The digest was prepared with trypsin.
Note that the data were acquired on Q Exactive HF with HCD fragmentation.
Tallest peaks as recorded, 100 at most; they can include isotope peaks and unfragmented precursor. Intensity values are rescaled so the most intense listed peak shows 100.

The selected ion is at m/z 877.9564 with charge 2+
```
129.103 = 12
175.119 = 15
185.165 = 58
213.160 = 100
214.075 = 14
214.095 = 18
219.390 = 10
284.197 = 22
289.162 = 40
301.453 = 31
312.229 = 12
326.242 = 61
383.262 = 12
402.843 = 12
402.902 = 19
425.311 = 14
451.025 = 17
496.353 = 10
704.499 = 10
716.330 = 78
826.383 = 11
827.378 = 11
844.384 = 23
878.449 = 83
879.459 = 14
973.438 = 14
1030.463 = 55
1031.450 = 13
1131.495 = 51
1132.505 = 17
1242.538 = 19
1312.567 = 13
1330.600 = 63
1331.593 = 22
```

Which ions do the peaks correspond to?
175.12 y1, 185.17 a2, 213.16 b2, 284.20 internal-LVA, 289.16 y2, 312.23 internal-VLV, 326.24 b3, 383.26 internal-VLVA, 425.31 b4, 496.35 b5, 716.33 y6, 826.38 y7-H2O, 844.38 y7, 973.44 y8, 1030.46 y9, 1131.50 y10, 1132.51 y10 M+1, 1242.54 y11-NH3, 1312.57 y12-H2O, 1330.60 y12, 1331.59 y12 M+1

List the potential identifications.
IVLVAQTGEQPSQDNR
Confidence: almost certain, 99%
Next best: n/a